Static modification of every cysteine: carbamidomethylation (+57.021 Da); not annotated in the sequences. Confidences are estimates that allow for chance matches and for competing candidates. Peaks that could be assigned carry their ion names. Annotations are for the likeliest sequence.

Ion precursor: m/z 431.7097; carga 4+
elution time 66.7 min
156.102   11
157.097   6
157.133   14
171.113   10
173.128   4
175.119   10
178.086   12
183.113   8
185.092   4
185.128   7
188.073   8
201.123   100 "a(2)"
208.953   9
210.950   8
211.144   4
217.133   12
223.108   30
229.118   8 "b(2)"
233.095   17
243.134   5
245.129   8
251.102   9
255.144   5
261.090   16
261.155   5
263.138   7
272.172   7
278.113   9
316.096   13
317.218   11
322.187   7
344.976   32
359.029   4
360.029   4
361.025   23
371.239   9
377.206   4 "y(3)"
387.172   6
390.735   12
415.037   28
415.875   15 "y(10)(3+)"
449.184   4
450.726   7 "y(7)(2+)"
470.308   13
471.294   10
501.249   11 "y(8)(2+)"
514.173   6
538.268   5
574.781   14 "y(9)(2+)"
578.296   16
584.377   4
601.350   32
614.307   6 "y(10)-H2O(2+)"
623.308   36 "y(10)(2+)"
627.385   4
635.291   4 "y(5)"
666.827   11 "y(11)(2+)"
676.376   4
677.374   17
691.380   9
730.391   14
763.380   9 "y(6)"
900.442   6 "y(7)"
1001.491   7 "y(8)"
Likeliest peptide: DIYSPFTHKEETEK, probability 99%
Elemental formula: C77H114N18O27
Precursor mass error: -0.2 ppm
Cleavages seen: 9 of 13

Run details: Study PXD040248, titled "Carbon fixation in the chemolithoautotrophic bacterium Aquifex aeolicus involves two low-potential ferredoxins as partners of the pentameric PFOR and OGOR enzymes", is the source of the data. Taxonomy: Aquifex aeolicus. Conditions of this sample: strain: VF5; material: cells; medium: SME mineral medium with thiosulfate under H2/CO2; time: late exponential phase; extract: total protein extract (5% SDS), S-Trap digestion. Digestion of the proteins employed trypsin. Instrument and fragmentation method: Q Exactive, HCD.